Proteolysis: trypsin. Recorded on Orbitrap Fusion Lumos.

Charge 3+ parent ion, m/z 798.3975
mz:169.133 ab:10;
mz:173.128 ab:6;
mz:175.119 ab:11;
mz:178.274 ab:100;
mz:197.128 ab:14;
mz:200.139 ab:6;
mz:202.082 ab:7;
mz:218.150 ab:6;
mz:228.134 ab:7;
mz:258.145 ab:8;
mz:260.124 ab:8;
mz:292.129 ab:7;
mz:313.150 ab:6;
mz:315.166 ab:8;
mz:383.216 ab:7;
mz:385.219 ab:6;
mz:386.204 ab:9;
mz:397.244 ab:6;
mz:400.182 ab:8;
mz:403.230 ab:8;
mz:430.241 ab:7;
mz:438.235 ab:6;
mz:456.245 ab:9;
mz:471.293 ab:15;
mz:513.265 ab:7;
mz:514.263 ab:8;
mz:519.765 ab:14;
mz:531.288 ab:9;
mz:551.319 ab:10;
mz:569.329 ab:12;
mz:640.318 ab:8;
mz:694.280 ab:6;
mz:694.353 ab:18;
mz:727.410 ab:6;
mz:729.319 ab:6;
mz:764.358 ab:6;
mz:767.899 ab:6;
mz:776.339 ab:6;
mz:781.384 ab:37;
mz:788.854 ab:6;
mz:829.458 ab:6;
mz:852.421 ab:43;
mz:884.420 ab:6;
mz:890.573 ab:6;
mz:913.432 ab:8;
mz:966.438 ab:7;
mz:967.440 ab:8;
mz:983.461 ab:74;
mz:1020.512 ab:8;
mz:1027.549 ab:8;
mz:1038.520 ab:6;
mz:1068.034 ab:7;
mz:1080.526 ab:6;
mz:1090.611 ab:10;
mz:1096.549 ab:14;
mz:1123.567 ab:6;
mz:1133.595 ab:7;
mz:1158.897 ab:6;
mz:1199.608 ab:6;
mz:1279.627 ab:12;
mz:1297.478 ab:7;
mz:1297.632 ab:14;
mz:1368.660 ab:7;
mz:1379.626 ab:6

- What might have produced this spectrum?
  SATPVLGPNSTANSIMASYQQQK (high)

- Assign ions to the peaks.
  403.230	y3
531.288	y4
694.353	y5
781.384	y6
852.421	y7
983.461	y8
1368.660	y12
884.420	y16++
260.124	b3
456.245	b5
569.329	b6
1297.632	b14
258.145	y2-NH3
385.219	y3-H2O
386.204	y3-NH3
514.263	y4-NH3
764.358	y6-NH3
966.438	y8-NH3
438.235	b5-H2O
551.319	b6-H2O
1279.627	b14-H2O
169.133	int PV-CO
197.128	int PV
202.082	int NS
292.129	int YQ
315.166	int NSI
400.182	int PNST
967.440	y8-NH3 13C

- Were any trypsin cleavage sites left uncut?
  No site was missed.